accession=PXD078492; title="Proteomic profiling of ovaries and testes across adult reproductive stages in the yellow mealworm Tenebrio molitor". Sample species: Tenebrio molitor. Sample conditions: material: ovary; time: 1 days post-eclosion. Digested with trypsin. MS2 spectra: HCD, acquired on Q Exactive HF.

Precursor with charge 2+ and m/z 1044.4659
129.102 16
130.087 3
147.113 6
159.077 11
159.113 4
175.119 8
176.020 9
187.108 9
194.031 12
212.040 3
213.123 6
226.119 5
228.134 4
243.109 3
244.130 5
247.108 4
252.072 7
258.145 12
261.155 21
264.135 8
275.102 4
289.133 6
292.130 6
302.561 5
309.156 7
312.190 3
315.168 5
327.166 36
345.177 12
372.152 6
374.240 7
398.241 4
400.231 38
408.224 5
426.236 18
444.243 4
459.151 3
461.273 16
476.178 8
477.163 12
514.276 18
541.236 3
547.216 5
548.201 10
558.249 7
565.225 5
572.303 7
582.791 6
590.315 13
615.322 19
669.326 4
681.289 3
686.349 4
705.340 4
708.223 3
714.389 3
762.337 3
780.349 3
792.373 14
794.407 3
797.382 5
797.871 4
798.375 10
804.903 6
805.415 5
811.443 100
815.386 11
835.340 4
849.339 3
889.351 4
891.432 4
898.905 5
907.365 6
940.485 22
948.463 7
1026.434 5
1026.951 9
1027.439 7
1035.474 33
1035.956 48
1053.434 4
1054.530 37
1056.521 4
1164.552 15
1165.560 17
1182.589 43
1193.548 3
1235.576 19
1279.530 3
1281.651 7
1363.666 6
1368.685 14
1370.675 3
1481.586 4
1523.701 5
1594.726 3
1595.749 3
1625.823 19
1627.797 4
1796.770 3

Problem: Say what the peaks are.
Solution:
147.113 y1 +K
261.155 y2 +N
374.240 y3 +L
461.273 y4 +S
590.315 y5 +E
705.340 y6 +D
792.373 y7 +S
891.432 y8 +V
948.463 y9 +G
1164.552 y11 +ES
1235.576 y12 +A
1363.666 y13 +K
1523.701 y14 +C(cam)
1594.726 y15 +A
797.871 y15++
898.905 y17++ +SD
292.130 b2 +QY
565.225 b5 +SDA
1053.434 b9
129.102 y1-H2O
130.087 y1-NH3
244.130 y2-NH3
444.243 y4-NH3
572.303 y5-H2O
275.102 b2-NH3
476.178 b4-H2O
477.163 b4-NH3
547.216 b5-H2O
548.201 b5-NH3
708.223 b6-NH3
835.340 b7-H2O
907.365 b8-NH3
1279.530 b12-NH3
1481.586 b14-NH3
849.339 b16-NH3++
264.135 a2
1035.956 parent-NH3++
315.168 int(SLN)
1165.560 y11 isotope

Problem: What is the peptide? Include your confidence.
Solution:
#1 QYSDAC(cam)KAESGVSDESLNK (99%)

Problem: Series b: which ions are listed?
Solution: b2, b5 and b9.

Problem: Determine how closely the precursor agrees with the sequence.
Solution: Calc. m/z 1044.4629, error +2.8 ppm.

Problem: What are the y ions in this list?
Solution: y1, y2, y3, y4, y5, y6, y7, y8, y9, y11, y12, y13, y14, y15 and y17.